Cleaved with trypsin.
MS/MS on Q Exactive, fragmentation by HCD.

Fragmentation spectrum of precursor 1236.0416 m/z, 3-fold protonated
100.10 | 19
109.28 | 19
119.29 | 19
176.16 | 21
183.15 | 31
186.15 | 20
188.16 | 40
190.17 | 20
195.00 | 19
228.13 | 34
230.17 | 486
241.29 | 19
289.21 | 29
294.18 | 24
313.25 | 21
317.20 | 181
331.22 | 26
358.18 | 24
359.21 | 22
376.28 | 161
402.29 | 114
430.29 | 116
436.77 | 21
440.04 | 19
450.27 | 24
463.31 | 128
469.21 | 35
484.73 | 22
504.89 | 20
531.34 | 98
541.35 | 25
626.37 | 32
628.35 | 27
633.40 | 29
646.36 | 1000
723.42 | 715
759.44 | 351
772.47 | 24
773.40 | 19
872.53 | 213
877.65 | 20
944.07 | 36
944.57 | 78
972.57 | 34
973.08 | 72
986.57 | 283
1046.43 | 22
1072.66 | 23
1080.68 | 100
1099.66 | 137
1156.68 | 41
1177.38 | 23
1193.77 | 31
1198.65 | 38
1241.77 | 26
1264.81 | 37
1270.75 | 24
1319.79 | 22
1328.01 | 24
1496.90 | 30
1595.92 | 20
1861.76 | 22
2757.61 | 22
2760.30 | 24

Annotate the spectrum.
228.13	int. IN
230.17	tag ion
289.21	a1
317.20	b1
358.18	int. PLM[+15.9949]
376.28	y1
402.29	a2
430.29	b2
463.31	y2
531.34	b3
626.37	y3
628.35	b4-H2O
646.36	b4
723.42	y4
759.44	b5
872.53	b6
986.57	b7
1080.68	y5
1099.66	b8
1156.68	b9
1193.77	y6
1264.81	y7

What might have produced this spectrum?
[+229.1629]-SITDIINIGIGGSDLGPLM[+15.9949]VTEALK[+229.1629]PYSK[+229.1629], probability 99%

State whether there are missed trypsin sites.
No missed cleavages.

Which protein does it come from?
Glucose-6-phosphate isomerase (Gpi, P06745), residues 148 to 176 (not unique: other genes encoding it, 1).

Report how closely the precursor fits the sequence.
From the calculated m/z, 1236.0367, an error of +4.0 ppm follows.